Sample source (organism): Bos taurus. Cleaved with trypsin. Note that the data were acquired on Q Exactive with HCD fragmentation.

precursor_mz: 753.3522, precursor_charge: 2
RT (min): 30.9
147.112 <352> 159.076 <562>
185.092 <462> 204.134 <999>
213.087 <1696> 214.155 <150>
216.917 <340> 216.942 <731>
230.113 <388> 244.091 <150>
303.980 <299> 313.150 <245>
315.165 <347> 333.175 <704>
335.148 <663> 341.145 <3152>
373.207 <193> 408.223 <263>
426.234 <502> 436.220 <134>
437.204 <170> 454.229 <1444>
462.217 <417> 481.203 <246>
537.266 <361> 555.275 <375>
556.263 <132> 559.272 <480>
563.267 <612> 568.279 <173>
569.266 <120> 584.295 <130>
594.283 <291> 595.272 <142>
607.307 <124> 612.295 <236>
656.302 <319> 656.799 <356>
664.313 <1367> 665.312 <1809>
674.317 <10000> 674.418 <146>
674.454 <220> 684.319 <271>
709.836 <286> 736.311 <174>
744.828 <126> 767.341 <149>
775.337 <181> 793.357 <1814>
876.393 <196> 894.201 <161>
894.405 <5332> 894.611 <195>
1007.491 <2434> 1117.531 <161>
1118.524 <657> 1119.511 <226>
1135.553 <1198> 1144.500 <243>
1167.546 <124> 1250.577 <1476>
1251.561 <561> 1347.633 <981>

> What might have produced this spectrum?
SAPDQLTETTEEGK
Match confidence: 0.99

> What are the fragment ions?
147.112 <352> [y1] 159.076 <562> [b2]
185.092 <462> [int PD-CO] 204.134 <999> [y2]
213.087 <1696> [int PD] 214.155 <150> [none]
216.917 <340> [none] 216.942 <731> [none]
230.113 <388> [none] 244.091 <150> [int DQ]
303.980 <299> [none] 313.150 <245> [none]
315.165 <347> [y3-H2O] 333.175 <704> [y3]
335.148 <663> [none] 341.145 <3152> [int PDQ]
373.207 <193> [none] 408.223 <263> [none]
426.234 <502> [none] 436.220 <134> [none]
437.204 <170> [none] 454.229 <1444> [int PDQL]
462.217 <417> [y4] 481.203 <246> [b5-H2O]
537.266 <361> [none] 555.275 <375> [int PDQLT]
556.263 <132> [none] 559.272 <480> [y10-H2O++]
563.267 <612> [y5] 568.279 <173> [y10++]
569.266 <120> [none] 584.295 <130> [none]
594.283 <291> [b6-H2O] 595.272 <142> [b6-NH3]
607.307 <124> [none] 612.295 <236> [b6]
656.302 <319> [none] 656.799 <356> [none]
664.313 <1367> [y6] 665.312 <1809> [y12-H2O++]
674.317 <10000> [y12++] 674.418 <146> [none]
674.454 <220> [none] 684.319 <271> [int PDQLTE]
709.836 <286> [y13++] 736.311 <174> [none]
744.828 <126> [p-NH3++] 767.341 <149> [none]
775.337 <181> [y7-H2O] 793.357 <1814> [y7]
876.393 <196> [y8-H2O] 894.201 <161> [none]
894.405 <5332> [y8] 894.611 <195> [none]
1007.491 <2434> [y9] 1117.531 <161> [y10-H2O]
1118.524 <657> [y10-NH3] 1119.511 <226> [none]
1135.553 <1198> [y10] 1144.500 <243> [none]
1167.546 <124> [none] 1250.577 <1476> [y11]
1251.561 <561> [none] 1347.633 <981> [y12]

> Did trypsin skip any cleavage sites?
Zero missed sites.

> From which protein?
Nuclear autoantigenic sperm protein (NASP, Q2T9P4), residues 201 to 214.

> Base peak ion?
Assignment for m/z 674.317: y12++, i.e. the last 12 residues (PDQLTETTEEGK), charge 2+.